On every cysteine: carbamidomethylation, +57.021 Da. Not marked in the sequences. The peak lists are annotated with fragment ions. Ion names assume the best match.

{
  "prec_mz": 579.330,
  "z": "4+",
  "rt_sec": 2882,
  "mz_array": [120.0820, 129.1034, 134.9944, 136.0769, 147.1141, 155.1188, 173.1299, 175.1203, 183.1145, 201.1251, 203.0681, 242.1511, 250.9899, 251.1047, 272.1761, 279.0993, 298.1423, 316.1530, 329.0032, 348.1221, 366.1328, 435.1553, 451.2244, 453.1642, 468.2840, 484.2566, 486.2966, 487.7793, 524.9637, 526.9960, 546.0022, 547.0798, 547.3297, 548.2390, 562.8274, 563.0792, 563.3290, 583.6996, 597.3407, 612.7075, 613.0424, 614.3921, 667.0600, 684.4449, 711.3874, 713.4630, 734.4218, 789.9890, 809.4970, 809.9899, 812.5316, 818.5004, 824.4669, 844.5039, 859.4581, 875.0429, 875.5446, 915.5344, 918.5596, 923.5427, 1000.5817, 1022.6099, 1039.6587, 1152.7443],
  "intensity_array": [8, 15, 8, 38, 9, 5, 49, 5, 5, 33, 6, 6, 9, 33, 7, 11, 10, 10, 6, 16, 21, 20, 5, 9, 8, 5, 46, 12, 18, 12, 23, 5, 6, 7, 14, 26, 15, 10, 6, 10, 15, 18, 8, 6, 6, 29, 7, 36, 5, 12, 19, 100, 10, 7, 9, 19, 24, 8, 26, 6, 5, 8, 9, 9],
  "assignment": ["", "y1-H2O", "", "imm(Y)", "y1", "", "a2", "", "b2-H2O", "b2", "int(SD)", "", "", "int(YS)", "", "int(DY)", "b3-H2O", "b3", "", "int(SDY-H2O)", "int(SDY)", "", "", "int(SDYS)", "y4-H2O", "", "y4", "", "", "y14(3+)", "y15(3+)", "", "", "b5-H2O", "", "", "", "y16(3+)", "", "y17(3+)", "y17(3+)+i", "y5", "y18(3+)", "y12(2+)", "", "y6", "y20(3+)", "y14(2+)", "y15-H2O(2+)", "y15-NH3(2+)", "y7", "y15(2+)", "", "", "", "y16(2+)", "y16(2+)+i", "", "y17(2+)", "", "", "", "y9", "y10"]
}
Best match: LSDYSIGPNSKLNLVVKPLEK (confidence 90%)
Mods: none
Explained intensity: 75%
Bonds covered: 15 of 20
Protein match: Ubiquitin-like protein 4A (UBL4A, P11441)
Organism: Homo sapiens

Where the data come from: Source species: Homo sapiens. Proteins were subjected to digestion with trypsin. The data were collected using HCD fragmentation.